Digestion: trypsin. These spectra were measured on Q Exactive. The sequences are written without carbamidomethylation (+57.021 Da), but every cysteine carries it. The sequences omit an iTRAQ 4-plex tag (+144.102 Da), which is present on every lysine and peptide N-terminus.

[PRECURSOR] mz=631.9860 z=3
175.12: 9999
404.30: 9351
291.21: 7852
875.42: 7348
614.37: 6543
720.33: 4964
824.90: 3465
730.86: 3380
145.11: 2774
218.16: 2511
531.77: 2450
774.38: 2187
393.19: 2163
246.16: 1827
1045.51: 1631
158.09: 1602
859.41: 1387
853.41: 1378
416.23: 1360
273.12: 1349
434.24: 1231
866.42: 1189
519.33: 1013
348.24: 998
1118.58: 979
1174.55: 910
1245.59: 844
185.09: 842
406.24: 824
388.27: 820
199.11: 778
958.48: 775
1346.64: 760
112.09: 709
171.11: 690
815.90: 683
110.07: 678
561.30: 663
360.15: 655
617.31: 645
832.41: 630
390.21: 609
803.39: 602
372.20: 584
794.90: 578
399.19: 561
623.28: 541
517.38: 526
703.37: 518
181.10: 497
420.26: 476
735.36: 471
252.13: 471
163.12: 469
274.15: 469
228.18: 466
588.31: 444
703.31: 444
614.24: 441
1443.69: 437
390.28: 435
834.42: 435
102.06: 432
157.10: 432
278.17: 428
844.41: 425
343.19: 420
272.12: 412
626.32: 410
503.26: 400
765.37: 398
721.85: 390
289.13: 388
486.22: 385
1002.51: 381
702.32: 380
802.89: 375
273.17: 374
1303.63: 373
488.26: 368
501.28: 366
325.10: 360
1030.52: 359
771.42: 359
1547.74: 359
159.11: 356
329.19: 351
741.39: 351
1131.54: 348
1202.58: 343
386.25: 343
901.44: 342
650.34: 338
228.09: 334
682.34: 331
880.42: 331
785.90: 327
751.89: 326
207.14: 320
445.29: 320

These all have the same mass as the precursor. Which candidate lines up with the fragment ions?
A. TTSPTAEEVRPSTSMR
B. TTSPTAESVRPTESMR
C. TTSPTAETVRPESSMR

Option B. Ion matches (b and y): 14 for A, 16 for B and 13 for C.

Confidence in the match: high, 99%
Annotation:
- y1 +R, 175.12
- y3 +SM, 393.19
- y5 +TE, 623.28
- y6 +P, 720.33
- y8²⁺ +VR, 488.26
- y9²⁺ +S, 531.77
- y12²⁺ +TAE, 682.34
- y13²⁺ +P, 730.86
- y14 +S, 1547.74
- y14²⁺, 774.38
- y15²⁺ +T, 824.90
- b1 +T, 246.16
- b3 +TS, 434.24
- b6 +PTA, 703.37
- b7 +E, 832.41
- b14²⁺, 794.90
- y1-NH3, 158.09
- y2-NH3, 289.13
- y6-H2O, 702.32
- y6-NH3, 703.31
- y7-NH3, 859.41
- y8-NH3, 958.48
- y9-NH3, 1045.51
- y10-NH3, 1174.55
- y11-NH3, 1245.59
- y12-NH3, 1346.64
- y13-NH3, 1443.69
- y13-H2O²⁺, 721.85
- y14-H2O²⁺, 765.37
- y15-H2O²⁺, 815.90
- b2-H2O, 329.19
- b3-H2O, 416.23
- b8-H2O, 901.44
- b14-H2O²⁺, 785.90
- a1, 218.16
- a3, 406.24
- SP-CO internal, 157.10
- PT-CO internal, 171.11
- PT-H2O internal, 181.10
- SP internal, 185.09
- PT internal, 199.11
- PTAE internal, 399.19
- PTAES internal, 486.22
- imm E, 102.06
- imm R-NH3, 112.09
- tag ion, 145.11